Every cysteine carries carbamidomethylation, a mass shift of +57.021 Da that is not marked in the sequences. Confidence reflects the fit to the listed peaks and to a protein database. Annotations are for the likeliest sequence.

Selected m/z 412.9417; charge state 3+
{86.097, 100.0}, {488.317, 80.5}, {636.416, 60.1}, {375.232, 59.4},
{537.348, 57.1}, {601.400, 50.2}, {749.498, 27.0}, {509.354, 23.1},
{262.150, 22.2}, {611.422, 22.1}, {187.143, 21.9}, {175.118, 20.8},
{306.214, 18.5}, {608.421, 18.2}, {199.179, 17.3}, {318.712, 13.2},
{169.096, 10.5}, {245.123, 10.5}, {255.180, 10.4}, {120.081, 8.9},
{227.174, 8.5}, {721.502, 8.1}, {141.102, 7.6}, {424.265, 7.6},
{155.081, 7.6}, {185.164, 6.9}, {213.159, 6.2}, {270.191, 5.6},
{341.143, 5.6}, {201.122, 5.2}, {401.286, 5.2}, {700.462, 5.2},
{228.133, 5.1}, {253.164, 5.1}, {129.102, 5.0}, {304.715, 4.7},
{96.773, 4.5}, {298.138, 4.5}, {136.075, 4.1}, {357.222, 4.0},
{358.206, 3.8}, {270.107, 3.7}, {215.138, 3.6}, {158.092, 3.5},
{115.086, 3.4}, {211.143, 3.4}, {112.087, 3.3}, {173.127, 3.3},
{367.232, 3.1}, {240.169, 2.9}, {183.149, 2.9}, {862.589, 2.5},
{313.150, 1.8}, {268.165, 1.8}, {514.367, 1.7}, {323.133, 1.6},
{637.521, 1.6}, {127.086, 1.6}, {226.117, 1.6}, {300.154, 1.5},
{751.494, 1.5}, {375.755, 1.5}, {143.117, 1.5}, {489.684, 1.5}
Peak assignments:
ion	m/z
imm. L/I	86.097
y(4)	488.317
b(6)	636.416
y(3)	375.232
b(5)	537.348
y(5)	601.400
b(7)	749.498
a(5)	509.354
y(2)	262.150
y(1)	175.118
a(6)	608.421
int. LL-CO	199.179
b(6)++	318.712
y(2)-NH3	245.123
int. LL	227.174
a(7)	721.502
b(4)	424.265
int. PG	155.081
int. IV-CO	185.164
int. IV	213.159
b(2)	270.191
int. IS	201.122
y(6)	700.462
b(2)-NH3	253.164
y(3)-H2O	357.222
y(3)-NH3	358.206
y(1)-NH3	158.092
imm. R-NH3	112.087
int. IS-CO	173.127
int. PGIV	367.232
b(8)	862.589
int. PGI	268.165
b(2)-NH3++	127.086
Sequences that fit: {"LRPGIVLLISR": "uncertain, 50%", "LRPGIVLLLSR": "uncertain, 50%"}
The sequence fits with Ile and with Leu.
Measured neutral mass: 1235.803 Da

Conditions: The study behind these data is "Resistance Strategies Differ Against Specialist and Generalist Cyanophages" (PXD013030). Sample details: organism: Synechococcus; treatment: cyanophage infection. Enzymatic digestion was performed using trypsin. Mass spectrometer Q Exactive, fragmentation HCD.